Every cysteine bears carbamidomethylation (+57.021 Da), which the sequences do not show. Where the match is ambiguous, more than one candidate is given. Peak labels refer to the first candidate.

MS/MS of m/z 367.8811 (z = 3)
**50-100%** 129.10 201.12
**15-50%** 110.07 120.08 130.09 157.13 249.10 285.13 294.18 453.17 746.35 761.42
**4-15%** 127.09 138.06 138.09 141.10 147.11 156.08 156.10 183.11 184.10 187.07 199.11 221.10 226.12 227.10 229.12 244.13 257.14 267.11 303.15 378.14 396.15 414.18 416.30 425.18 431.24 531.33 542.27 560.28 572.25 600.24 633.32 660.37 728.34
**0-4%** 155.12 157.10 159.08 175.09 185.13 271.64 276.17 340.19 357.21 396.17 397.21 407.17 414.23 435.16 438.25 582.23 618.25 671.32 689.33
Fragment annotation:
* 129.10 = y1-H2O
* 130.09 = y1-NH3
* 147.11 = y1
* 157.13 = a2
* 185.13 = b2
* 416.30 = y3
* 531.33 = y4
* 660.37 = y5
* 761.42 = y6
Likeliest peptide: ALGVTEDRLK
Match probability: 90%
Precursor error: +2.3 ppm
Explained intensity: 21%
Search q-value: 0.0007
Protein: Mitochondrial proton/calcium exchanger protein (Letm1, Q9Z2I0)
Protein's organism: Mus musculus
Observed mass: 1100.621 Da

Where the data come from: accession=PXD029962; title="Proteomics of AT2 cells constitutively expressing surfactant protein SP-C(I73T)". The sample derives from Mus musculus. Sample details: strain: C57BL/6J; material: isolated lung alveolar type 2 cells; genotype: wild type (WT/CreERT). Enzymatic digestion was performed using trypsin. Instrument: Q Exactive HF (fragmentation by HCD).